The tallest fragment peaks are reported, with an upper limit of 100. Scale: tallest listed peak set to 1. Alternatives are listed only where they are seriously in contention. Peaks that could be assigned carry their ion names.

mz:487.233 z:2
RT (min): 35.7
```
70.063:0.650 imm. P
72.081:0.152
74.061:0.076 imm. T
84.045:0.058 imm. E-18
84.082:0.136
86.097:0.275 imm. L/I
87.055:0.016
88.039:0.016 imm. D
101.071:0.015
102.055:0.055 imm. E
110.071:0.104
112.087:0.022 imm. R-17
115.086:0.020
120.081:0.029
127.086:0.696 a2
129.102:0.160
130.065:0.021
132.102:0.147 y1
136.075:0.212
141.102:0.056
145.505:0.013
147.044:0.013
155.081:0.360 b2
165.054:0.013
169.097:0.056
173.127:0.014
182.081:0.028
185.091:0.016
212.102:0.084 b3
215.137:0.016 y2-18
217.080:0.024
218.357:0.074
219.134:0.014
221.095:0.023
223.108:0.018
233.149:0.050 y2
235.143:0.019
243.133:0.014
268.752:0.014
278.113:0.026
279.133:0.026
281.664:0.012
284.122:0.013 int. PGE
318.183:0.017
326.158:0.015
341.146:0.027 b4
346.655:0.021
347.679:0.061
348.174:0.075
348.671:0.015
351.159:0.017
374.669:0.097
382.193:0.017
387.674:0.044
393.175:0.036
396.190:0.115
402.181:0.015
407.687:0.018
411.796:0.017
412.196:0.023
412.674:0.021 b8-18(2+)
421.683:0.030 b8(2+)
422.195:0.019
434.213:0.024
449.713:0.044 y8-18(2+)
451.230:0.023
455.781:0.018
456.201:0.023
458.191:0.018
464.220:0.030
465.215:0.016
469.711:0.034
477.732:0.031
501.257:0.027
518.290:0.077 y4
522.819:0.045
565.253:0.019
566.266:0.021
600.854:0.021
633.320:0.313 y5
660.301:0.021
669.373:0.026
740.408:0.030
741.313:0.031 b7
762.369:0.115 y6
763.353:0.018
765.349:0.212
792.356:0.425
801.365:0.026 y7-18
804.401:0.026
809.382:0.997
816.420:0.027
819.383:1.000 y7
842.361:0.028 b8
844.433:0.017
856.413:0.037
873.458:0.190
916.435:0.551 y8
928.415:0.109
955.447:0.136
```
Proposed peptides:
- GPGEDRETL (prob. 0.99)
Modifications: none
Monoisotopic mass: 972.4512 Da
Share of listed intensity explained: 51%
Source protein: Protein phosphatase 1 regulatory subunit 15A (PPP1R15A, O75807)
Position in protein: 88-96
Order not shown by the fragments: R6-E7

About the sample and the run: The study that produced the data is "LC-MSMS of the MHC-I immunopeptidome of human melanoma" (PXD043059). The sample was obtained from Homo sapiens. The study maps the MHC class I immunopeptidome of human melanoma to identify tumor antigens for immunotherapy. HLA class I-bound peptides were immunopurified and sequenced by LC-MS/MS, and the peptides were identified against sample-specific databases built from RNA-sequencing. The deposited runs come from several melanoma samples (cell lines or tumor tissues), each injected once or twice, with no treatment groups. The sample: extract: MHC class I immunoprecipitated peptides. The peptides went into the measurement without being digested by a protease. MS used: orbitrap.